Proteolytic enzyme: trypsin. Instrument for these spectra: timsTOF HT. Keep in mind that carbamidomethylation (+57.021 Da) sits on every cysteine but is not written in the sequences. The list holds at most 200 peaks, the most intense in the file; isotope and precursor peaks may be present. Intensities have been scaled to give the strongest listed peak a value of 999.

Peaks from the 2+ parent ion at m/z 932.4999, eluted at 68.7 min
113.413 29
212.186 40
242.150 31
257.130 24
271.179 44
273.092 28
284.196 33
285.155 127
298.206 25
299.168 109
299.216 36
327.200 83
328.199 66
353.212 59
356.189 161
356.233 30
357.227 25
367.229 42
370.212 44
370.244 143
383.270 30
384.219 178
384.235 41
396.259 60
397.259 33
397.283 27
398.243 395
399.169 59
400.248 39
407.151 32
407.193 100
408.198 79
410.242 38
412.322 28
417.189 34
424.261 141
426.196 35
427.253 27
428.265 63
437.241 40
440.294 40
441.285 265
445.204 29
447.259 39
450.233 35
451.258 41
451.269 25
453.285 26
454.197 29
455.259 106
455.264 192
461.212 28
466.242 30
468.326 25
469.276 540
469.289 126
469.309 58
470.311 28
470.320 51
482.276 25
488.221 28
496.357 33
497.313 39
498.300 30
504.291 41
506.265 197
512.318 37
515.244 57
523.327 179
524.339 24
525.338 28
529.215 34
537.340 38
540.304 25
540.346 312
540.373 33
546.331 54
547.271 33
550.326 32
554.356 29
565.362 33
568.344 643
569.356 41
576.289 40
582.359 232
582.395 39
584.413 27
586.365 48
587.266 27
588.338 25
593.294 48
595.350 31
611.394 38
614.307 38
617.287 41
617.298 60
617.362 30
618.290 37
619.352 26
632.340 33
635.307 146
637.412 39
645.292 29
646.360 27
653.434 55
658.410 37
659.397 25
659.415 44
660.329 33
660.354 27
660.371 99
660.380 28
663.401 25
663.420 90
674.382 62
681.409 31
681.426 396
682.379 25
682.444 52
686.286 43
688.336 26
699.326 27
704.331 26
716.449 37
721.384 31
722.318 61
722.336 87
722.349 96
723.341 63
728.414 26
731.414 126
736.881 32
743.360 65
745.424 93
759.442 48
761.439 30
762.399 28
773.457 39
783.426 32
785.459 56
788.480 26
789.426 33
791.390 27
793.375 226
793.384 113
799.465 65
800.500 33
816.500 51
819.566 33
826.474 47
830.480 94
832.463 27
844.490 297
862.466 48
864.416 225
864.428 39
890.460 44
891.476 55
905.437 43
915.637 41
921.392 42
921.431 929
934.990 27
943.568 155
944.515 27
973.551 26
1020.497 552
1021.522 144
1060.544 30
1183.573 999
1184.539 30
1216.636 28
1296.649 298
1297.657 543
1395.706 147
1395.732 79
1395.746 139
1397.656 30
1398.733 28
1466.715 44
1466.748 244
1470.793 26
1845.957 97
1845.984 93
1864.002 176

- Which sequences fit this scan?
    LAGGVAVLYVGAASEVEMK - 0.99

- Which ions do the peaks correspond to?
  b3 = 242.150, AVL internal = 284.196, AGGV internal = 285.155, b4 = 299.168, GVAV internal = 327.200, a5 = 370.244, b5 = 398.243, y3 = 407.193, AVLY internal = 447.259, b6-18 = 451.258, y9^2 = 461.212, b6 = 469.276, y4 = 506.265, a7 = 540.346, b7-18 = 550.326, b7 = 568.344, y5-18 = 617.298, y5 = 635.307, a8 = 653.434, b8-18 = 663.420, b8 = 681.426, y6-18 = 704.331, y6 = 722.336, y6 iso1 = 723.341, y15^2 = 783.426, y7 = 793.375, a9 = 816.500, b9-18 = 826.474, b9 = 844.490, y8 = 864.416, y9 = 921.431, b10 = 943.568, y10 = 1020.497, y11 = 1183.573, y12 = 1296.649, y13 = 1395.732, y14 = 1466.748